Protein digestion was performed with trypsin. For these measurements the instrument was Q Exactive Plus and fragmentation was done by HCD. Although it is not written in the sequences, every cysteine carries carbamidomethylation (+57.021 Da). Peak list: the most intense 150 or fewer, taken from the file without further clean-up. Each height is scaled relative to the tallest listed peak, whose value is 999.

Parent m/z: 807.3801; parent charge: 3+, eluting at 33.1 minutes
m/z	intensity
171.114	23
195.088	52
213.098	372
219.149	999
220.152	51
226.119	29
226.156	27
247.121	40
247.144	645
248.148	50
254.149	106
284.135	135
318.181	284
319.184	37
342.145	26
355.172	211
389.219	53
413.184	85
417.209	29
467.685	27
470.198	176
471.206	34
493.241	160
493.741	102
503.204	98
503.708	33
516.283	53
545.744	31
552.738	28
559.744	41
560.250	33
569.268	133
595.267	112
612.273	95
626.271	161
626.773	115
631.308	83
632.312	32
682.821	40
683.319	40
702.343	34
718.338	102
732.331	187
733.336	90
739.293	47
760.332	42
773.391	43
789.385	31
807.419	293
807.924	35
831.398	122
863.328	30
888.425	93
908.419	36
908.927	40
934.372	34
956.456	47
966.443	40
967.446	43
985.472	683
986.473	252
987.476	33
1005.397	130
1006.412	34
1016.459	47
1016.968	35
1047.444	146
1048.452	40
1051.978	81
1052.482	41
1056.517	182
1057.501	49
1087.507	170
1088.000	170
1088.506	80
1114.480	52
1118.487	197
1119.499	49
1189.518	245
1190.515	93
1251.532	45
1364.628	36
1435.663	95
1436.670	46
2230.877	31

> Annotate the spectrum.
213.10 [y(2) +GH], 284.14 [y(3) +A], 355.17 [y(4) +A], 470.20 [y(5) +D], 569.27 [y(6) +V], 732.33 [y(7) +Y], 831.40 [y(8) +V], 888.43 [y(9) +G], 985.47 [y(10) +P], 493.24 [y(10)++], 1056.52 [y(11) +A], 908.42 [y(18)++], 1016.46 [y(20)++ +TD], 1051.98 [y(21)++ +A], 1087.51 [y(22)++ +A], 247.14 [b(2) +FV], 318.18 [b(3) +A], 389.22 [b(4) +A], 1114.48 [b(11)], 1251.53 [b(12) +H], 626.27 [b(12)++], 1364.63 [b(13) +L], 682.82 [b(13)++], 1435.66 [b(14) +A], 718.34 [b(14)++], 195.09 [y(2)-H2O], 219.15 [a(2)], 171.11 [int. VA], 226.12 [int. APG], 254.15 [int. PGV], 516.28 [int. PGVYV], 631.31 [int. PGVYVD], 220.15 [a(2) isotope], 248.15 [b(2) isotope], 319.18 [b(3) isotope], 471.21 [y(5) isotope], 493.74 [y(10)++ isotope], 626.77 [b(12)++ isotope], 632.31 [int. PGVYVD isotope], 683.32 [b(13)++ isotope], 733.34 [y(7) isotope], 908.93 [y(18)++ isotope], 986.47 [y(10) isotope], 987.48 [y(10) 2nd isotope], 1016.97 [y(20)++ isotope], 1052.48 [y(21)++ isotope], 1088.00 [y(22)++ isotope], 1088.51 [y(22)++ 2nd isotope], 1436.67 [b(14) isotope]

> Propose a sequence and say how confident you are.
FVAATDAGHDEHLAPGVYVDAAGH
Chance of being right: 0.99
Not ruled out: -

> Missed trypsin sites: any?
Missed sites: 0.